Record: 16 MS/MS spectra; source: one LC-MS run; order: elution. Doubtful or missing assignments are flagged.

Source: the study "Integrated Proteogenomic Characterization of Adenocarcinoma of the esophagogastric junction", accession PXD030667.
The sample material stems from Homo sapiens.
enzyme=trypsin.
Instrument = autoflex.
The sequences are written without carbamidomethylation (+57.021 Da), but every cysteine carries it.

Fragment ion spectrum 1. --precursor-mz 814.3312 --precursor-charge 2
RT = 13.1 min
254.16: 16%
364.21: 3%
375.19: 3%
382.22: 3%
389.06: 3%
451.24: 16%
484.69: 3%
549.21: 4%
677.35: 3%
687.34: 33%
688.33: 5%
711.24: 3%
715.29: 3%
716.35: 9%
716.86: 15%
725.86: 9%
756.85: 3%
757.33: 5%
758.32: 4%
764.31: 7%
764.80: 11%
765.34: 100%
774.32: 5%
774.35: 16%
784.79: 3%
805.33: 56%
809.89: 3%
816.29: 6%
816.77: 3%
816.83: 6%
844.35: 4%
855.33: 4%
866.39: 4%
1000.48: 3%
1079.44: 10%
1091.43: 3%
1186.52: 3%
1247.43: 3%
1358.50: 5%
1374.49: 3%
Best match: RPQS[+79.9663]PGAS[+79.9663]PSQAER (confidence 90%)
Modified residues: phosphorylation on S4 and phosphorylation on S8
Share of listed intensity explained: 62%
Precursor neutral mass: 1626.648 Da
Interpreted peaks:
375.19  y3 +AER
687.34  y6 +PSQ
1079.44  y10
1374.49  y12 +QS[+79.9663]
254.16  b2 +RP
382.22  b3 +Q
549.21  b4 +S[+79.9663]
774.32  b7 +PGA
364.21  b3-H2O
451.24  b4-H3PO4
765.34  precursor-H3PO4²⁺
805.33  precursor-H2O²⁺

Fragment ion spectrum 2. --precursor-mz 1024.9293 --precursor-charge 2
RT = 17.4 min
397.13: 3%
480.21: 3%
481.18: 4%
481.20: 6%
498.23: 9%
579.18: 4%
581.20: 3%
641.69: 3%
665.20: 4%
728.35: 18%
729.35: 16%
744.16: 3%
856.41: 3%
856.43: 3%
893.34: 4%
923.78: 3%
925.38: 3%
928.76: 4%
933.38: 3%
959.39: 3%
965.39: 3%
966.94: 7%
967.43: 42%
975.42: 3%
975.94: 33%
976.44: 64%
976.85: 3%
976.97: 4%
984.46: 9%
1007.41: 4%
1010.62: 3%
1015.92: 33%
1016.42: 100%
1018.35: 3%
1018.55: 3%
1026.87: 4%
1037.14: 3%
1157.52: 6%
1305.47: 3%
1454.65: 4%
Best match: QGS[+79.9663]KDPAEGDGAQPEETPR (confidence 90%)
Modified residues: phosphorylation on S3
Share of listed intensity explained: 74%
Precursor neutral mass: 2047.844 Da
Interpreted peaks:
728.35  y6
856.41  y7 +Q
984.46  y9 +GA
481.18  b4
893.34  b8
967.43  y9-NH3
498.23  b5-H3PO4
579.18  b5-NH3
975.94  precursor-H3PO4²⁺
1015.92  precursor-H2O²⁺
1016.42  precursor-NH3²⁺
976.44  precursor-H3PO4²⁺+i

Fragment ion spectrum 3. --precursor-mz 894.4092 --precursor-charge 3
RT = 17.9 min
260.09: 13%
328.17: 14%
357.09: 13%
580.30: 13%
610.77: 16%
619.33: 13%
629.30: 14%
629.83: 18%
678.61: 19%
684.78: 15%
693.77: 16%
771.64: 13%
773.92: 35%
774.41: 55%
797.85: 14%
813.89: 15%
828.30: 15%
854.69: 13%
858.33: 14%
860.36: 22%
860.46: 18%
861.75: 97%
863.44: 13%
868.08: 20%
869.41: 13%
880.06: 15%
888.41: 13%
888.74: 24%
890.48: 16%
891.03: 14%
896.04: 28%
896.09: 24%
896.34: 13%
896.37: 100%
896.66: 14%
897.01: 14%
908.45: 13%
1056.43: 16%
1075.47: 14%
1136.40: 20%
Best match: S[+79.9663]HSGTSPDNTAPPPPPPRPQPSHSR (confidence 40%); or SHSGTS[+79.9663]PDNTAPPPPPPRPQPSHSR (confidence 10%); or SHS[+79.9663]GTSPDNTAPPPPPPRPQPSHSR (confidence 5%); or something unlisted (confidence 45%)
Positional isomers that this scan does not fully resolve.
Precursor neutral mass: 2680.206 Da
Interpreted peaks, assuming the first:
773.92  y14²⁺
619.33  y11-H2O²⁺
908.45  y17-NH3²⁺
861.75  precursor-H3PO4³⁺
888.41  precursor-H2O³⁺
888.74  precursor-NH3³⁺

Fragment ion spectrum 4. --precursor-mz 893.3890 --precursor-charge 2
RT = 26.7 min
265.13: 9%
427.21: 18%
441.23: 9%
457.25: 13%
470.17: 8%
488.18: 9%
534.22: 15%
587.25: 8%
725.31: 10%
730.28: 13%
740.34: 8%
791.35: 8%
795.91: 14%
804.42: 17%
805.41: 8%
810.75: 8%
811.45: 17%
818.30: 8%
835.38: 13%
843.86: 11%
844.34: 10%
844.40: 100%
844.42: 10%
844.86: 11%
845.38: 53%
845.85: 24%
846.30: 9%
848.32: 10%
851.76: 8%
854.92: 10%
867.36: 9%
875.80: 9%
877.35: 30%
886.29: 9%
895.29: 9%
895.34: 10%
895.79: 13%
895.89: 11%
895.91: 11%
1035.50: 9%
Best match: RNSS[+79.9663]SPVS[+79.9663]PASVPGQR (confidence 25%); or RNSSS[+79.9663]PVS[+79.9663]PASVPGQR (confidence 15%); or RNS[+79.9663]SSPVS[+79.9663]PASVPGQR (confidence 10%); or RNSS[+79.9663]S[+79.9663]PVSPASVPGQR (confidence 5%); or something unlisted (confidence 45%)
Positional isomers that this scan does not fully resolve.
Precursor neutral mass: 1784.763 Da
Interpreted peaks, assuming the first:
457.25  y4
811.45  y8
488.18  b8²⁺
427.21  b4-H3PO4
877.35  b8-H3PO4
844.40  precursor-H3PO4²⁺

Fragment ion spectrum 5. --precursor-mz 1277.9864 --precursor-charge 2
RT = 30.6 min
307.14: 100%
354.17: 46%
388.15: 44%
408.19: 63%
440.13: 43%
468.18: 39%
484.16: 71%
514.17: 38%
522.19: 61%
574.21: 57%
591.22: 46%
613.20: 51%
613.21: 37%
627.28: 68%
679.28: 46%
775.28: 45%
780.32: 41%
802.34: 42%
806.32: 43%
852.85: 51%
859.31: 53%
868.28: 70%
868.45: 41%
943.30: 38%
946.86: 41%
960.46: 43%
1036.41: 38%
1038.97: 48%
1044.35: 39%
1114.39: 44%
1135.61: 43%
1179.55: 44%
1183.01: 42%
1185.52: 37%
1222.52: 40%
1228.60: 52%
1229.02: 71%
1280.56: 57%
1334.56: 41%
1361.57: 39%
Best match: GGSCSQAACSNSAQGSDES[+79.9663]LITCK (confidence 50%); or GGSCSQAACSNSAQGS[+79.9663]DESLITCK (confidence 5%); or something unlisted (confidence 45%)
Positional isomers that this scan does not fully resolve.
Precursor neutral mass: 2553.958 Da
Interpreted peaks, assuming the first:
307.14  y2 +CK
408.19  y3 +T
1229.02  precursor-H3PO4²⁺

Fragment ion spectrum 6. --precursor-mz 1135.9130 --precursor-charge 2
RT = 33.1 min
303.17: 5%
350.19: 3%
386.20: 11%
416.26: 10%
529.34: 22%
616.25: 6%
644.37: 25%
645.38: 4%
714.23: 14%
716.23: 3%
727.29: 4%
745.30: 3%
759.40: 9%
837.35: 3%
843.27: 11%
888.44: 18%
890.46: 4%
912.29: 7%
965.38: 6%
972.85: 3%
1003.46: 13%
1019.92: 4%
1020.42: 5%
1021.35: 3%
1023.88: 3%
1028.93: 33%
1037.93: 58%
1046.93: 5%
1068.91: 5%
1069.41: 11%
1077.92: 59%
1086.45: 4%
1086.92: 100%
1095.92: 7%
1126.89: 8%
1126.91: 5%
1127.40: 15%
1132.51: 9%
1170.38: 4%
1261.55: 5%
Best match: KTSS[+79.9663]DDES[+79.9663]EEDEDDLLQR (confidence 65%); or KTS[+79.9663]SDDES[+79.9663]EEDEDDLLQR (confidence 20%); or KT[+79.9663]SSDDES[+79.9663]EEDEDDLLQR (confidence 10%)
Positional isomers that this scan does not fully resolve.
Precursor neutral mass: 2269.811 Da
Interpreted peaks, assuming the first:
303.17  y2 +QR
416.26  y3 +L
529.34  y4 +L
644.37  y5 +D
759.40  y6 +D
888.44  y7 +E
1003.46  y8 +D
1132.51  y9 +E
1261.55  y10 +E
1021.35  y16²⁺
714.23  b6
843.27  b7 +E
386.20  b4-H3PO4
616.25  b6-H3PO4
745.30  b7-H3PO4
912.29  b8-H3PO4
1170.38  b10-H3PO4
1086.92  precursor-H3PO4²⁺
1126.91  precursor-H2O²⁺
1127.40  precursor-NH3²⁺

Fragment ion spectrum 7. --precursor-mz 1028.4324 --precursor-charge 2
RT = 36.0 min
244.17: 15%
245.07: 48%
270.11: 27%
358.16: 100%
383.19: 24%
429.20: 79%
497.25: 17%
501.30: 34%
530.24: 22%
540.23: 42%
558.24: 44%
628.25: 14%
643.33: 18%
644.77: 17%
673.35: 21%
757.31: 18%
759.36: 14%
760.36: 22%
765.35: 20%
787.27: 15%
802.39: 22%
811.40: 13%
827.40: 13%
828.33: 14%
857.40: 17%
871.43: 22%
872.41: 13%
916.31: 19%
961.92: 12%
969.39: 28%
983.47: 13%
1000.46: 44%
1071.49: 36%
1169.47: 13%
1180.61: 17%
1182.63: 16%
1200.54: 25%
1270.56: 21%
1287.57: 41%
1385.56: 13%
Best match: DELAELSEAES[+79.9663]EGDEKPK (confidence 99%)
Modified residues: phosphorylation on S11
Share of listed intensity explained: 68%
Precursor neutral mass: 2054.850 Da
Interpreted peaks:
244.17  y2 +PK
501.30  y4 +EK
673.35  y6 +GD
802.39  y7 +E
969.39  y8 +S[+79.9663]
1169.47  y10 +AE
1385.56  y12 +SE
245.07  b2 +DE
358.16  b3 +L
429.20  b4 +A
558.24  b5 +E
871.43  y8-H3PO4
1000.46  y9-H3PO4
1071.49  y10-H3PO4
1200.54  y11-H3PO4
1287.57  y12-H3PO4
765.35  y14-H3PO4²⁺
857.40  y16-H3PO4²⁺
961.92  y17-H2O²⁺
540.23  b5-H2O
530.24  a5

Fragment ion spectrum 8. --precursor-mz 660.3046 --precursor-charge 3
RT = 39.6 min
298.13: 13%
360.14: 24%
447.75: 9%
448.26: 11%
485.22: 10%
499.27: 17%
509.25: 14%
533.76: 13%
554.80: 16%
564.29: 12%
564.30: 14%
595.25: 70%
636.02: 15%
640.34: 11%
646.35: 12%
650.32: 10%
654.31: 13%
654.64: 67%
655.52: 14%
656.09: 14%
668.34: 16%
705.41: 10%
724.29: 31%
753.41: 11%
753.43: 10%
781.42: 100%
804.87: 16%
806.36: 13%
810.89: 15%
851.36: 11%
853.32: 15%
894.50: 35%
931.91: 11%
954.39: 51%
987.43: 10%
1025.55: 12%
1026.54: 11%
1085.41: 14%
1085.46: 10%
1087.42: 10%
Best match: SERPPTILMTEEPSS[+79.9663]PK (confidence 75%); or SERPPTILMTEEPS[+79.9663]SPK (confidence 15%)
Positional isomers that this scan does not fully resolve.
Precursor neutral mass: 1977.892 Da
Interpreted peaks, assuming the first:
595.25  y5
298.13  y5²⁺
724.29  y6 +E
853.32  y7 +E
954.39  y8 +T
1085.41  y9 +M
668.34  b6
781.42  b7 +I
894.50  b8 +L
447.75  b8²⁺
1025.55  b9 +M
987.43  y9-H3PO4
650.32  b6-H2O
554.80  b10-H2O²⁺
640.34  a6
753.43  a7
654.31  precursor-H2O³⁺
654.64  precursor-NH3³⁺
360.14  internal TEE

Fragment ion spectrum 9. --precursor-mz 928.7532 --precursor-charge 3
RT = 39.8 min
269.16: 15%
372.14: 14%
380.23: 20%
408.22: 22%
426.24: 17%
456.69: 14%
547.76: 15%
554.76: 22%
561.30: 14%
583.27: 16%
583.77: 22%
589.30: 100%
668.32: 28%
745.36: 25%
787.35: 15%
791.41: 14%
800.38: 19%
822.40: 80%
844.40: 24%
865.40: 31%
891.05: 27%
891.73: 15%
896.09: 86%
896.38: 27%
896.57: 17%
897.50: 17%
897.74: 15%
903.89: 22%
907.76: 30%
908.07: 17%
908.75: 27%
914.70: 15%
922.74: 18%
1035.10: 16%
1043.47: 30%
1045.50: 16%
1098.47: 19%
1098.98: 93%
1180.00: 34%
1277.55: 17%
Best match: LPNTYPNSSS[+79.9663]PGPGGLGGSVHYATM[+15.9949]AR (confidence 50%); or LPNTYPNSS[+79.9663]SPGPGGLGGSVHYATM[+15.9949]AR (confidence 20%); or LPNTYPNS[+79.9663]SSPGPGGLGGSVHYATM[+15.9949]AR (confidence 15%)
Positional isomers that this scan does not fully resolve.
Precursor neutral mass: 2783.238 Da
Interpreted peaks, assuming the first:
865.40  y7
554.76  y10²⁺ +GSV
583.27  y11²⁺ +G
668.32  y13²⁺ +GL
745.36  y15²⁺ +PG
822.40  y17²⁺ +PG
1098.47  y22²⁺
1180.00  y23²⁺ +Y
891.05  y26³⁺ +PNT
426.24  b4
589.30  b5 +Y
800.38  b7 +PN
408.22  b4-H2O
1043.47  b10-H3PO4
561.30  a5
896.09  precursor-H3PO4³⁺
922.74  precursor-H2O³⁺
583.77  y11²⁺+i

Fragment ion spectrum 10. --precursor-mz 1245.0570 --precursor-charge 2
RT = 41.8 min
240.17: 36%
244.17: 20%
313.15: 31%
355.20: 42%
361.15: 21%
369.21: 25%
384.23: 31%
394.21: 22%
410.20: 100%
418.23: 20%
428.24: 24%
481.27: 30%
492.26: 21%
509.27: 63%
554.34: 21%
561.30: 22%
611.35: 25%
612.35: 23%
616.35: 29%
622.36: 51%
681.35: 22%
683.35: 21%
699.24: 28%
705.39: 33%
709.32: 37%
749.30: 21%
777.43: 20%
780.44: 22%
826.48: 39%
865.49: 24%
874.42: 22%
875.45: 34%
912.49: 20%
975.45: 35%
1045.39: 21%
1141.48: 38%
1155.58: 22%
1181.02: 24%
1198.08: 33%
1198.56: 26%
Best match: IPGSPAVTAASSNTDM[+15.9949]TYGGLAS[+79.9663]PK (confidence 90%)
Modified residues: oxidation on M16 and phosphorylation on S23
Share of listed intensity explained: 35%
Precursor neutral mass: 2488.099 Da
Interpreted peaks:
244.17  y2 +PK
709.32  y7
355.20  b4
622.36  b7 +PAV
865.49  b10 +TAA
384.23  y4-H3PO4
554.34  y6-H3PO4
611.35  y7-H3PO4
875.45  y9-H3PO4
705.39  b8-H2O
240.17  a3
509.27  internal PGSPAV

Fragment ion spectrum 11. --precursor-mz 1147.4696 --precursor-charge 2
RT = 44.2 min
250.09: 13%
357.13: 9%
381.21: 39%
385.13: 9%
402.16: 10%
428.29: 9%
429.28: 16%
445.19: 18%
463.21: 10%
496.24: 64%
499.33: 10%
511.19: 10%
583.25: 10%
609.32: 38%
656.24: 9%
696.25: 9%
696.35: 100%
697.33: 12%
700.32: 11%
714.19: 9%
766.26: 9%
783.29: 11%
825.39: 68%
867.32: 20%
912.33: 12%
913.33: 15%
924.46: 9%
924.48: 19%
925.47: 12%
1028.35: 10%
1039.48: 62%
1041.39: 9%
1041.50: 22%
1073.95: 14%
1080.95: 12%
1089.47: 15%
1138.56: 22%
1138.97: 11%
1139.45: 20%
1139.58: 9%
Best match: GQESS[+79.9663]SDQEQVDVESIDFSK (confidence 45%); or GQESSS[+79.9663]DQEQVDVESIDFSK (confidence 45%); or something unlisted (confidence 10%)
Positional isomers that this scan does not fully resolve.
Precursor neutral mass: 2292.925 Da
Interpreted peaks, assuming the first:
381.21  y3 +FSK
496.24  y4 +D
609.32  y5 +I
696.35  y6 +S
825.39  y7 +E
924.46  y8 +V
1039.48  y9 +D
1138.56  y10 +V
402.16  b4
385.13  b4-NH3
445.19  internal ESID
463.21  internal SIDF

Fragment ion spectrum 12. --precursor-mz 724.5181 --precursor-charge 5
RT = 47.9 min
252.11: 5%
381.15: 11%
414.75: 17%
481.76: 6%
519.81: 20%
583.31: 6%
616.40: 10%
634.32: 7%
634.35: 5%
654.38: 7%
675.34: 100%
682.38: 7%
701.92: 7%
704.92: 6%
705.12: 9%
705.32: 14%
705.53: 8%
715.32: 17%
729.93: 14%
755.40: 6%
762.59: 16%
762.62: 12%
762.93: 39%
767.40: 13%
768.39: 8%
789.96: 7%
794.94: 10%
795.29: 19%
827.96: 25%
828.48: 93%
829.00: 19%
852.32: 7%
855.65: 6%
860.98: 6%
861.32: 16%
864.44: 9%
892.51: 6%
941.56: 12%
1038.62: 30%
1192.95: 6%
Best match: NHETDGGS[+79.9663]AHGDDDDDGPHFEPVVPLPDKIEVK (confidence 60%); or NHET[+79.9663]DGGSAHGDDDDDGPHFEPVVPLPDKIEVK (confidence 30%)
Positional isomers that this scan does not fully resolve.
Precursor neutral mass: 3617.554 Da
Interpreted peaks, assuming the first:
616.40  y5
828.48  y7 +PD
414.75  y7²⁺
941.56  y8 +L
1038.62  y9 +P
519.81  y9²⁺
634.35  y17³⁺
252.11  b2 +NH
381.15  b3 +E
762.59  b21³⁺
794.94  b22³⁺ +P
827.96  b23³⁺ +V
860.98  b24³⁺ +V
704.92  precursor-H3PO4⁵⁺
583.31  internal PDKIE
682.38  internal PDKIEV
705.12  precursor-H3PO4⁵⁺+i
705.32  precursor-H3PO4⁵⁺+2i
705.53  precursor-H3PO4⁵⁺+3i
762.93  b21³⁺+i
861.32  b24³⁺+i

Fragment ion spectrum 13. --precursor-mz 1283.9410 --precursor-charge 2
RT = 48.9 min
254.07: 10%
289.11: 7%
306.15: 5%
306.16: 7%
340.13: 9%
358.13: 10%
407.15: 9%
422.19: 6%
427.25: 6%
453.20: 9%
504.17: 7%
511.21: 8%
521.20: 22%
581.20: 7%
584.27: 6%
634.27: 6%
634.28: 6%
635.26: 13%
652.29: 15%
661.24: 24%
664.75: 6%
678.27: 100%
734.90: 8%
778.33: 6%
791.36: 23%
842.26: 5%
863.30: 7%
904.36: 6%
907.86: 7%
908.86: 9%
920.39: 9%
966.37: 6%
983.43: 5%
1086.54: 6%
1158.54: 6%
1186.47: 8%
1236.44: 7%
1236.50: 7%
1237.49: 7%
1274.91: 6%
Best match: SNSSYLGS[+79.9663]DEMGS[+79.9663]GDELPCDMR (confidence 75%); or SNSS[+79.9663]YLGS[+79.9663]DEMGSGDELPCDMR (confidence 5%); or something unlisted (confidence 20%)
Positional isomers that this scan does not fully resolve.
Precursor neutral mass: 2565.867 Da
Interpreted peaks, assuming the first:
306.16  y2 +MR
678.27  y5 +PCD
791.36  y6 +L
920.39  y7 +E
289.11  b3 +SNS
652.29  b6 +SYL
661.24  y5-NH3
358.13  b4-H2O
521.20  b5-H2O
634.28  b6-H2O
635.26  b6-NH3
778.33  b8-H3PO4

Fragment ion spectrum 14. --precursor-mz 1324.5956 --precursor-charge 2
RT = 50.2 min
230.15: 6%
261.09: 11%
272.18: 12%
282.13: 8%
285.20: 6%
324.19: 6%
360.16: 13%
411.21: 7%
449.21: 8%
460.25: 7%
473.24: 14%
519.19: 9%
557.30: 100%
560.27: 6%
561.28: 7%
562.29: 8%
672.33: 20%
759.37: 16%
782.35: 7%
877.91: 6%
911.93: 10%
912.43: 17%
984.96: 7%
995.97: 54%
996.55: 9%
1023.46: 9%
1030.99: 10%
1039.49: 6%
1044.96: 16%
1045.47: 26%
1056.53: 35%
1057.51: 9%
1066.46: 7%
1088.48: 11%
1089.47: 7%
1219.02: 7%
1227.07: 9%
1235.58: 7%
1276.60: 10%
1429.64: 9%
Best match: MEVLSPAS[+79.9663]PGGLSDGNPSLSDPSTPR (confidence 85%); or something unlisted (confidence 15%)
Modified residues: phosphorylation on S8
Share of listed intensity explained: 67%
Precursor neutral mass: 2647.177 Da
Interpreted peaks:
460.25  y4
557.30  y5 +P
672.33  y6 +D
759.37  y7 +S
1056.53  y10 +PSL
1429.64  y14
1044.96  y21²⁺
1088.48  y22²⁺ +S
261.09  b2 +ME
360.16  b3 +V
473.24  b4 +L
560.27  b5 +S
1039.49  y10-NH3
911.93  y19-H3PO4²⁺
995.97  y21-H3PO4²⁺
912.43  y19-H3PO4²⁺+i
1045.47  y21²⁺+i

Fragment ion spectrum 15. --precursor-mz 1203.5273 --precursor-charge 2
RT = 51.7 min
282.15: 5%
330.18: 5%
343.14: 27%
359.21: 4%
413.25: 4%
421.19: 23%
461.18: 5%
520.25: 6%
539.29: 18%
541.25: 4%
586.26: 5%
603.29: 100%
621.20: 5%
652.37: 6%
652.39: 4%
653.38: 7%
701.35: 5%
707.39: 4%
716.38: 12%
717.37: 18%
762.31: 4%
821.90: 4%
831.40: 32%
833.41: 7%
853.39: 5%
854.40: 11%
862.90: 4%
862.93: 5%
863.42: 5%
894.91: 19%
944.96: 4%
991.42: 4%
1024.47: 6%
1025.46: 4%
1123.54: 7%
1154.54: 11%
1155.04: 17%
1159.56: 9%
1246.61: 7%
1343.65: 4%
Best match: FICVT[+79.9663]PTTCSNTIDLPM[+15.9949]SPR (confidence 85%); or FICVTPTT[+79.9663]CSNTIDLPM[+15.9949]SPR (confidence 5%)
Positional isomers that this scan does not fully resolve.
Modified residues: phosphorylation on T5 and oxidation on M17
Share of listed intensity explained: 60%
Precursor neutral mass: 2405.040 Da
Interpreted peaks, assuming the first:
359.21  y3 +SPR
603.29  y5 +PM[+15.9949]
716.38  y6 +L
831.40  y7 +D
1159.56  y10 +NTI
1246.61  y11 +S
853.39  y15²⁺
421.19  b3 +FIC
520.25  b4 +V
539.29  y5-CH4SO
586.26  y5-NH3
652.37  y6-CH4SO
894.91  y16-H3PO4²⁺
1024.47  y18-H3PO4²⁺
1154.54  precursor-H3PO4²⁺

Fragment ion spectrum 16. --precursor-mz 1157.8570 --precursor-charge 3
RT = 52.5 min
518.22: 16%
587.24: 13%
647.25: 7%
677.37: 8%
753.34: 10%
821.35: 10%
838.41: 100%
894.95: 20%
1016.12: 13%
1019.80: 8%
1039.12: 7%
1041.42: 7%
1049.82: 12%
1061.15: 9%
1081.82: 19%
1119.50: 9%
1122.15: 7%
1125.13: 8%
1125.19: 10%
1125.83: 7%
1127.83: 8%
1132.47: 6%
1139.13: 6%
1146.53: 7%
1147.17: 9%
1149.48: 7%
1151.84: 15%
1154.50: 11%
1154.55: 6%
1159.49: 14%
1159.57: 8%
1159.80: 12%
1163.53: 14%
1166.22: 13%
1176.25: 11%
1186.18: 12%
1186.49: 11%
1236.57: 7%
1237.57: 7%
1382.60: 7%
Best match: VEMGTSSQNDVDM[+15.9949]SWIPQETLNQINKAS[+79.9663]PR (confidence 55%); or something unlisted (confidence 45%)
Precursor neutral mass: 3470.549 Da
Interpreted peaks:
838.41  y14²⁺
894.95  y15²⁺ +I
1081.82  y28³⁺
518.22  b5
587.24  b6-H2O
1125.19  precursor-H3PO4³⁺
1151.84  precursor-H2O³⁺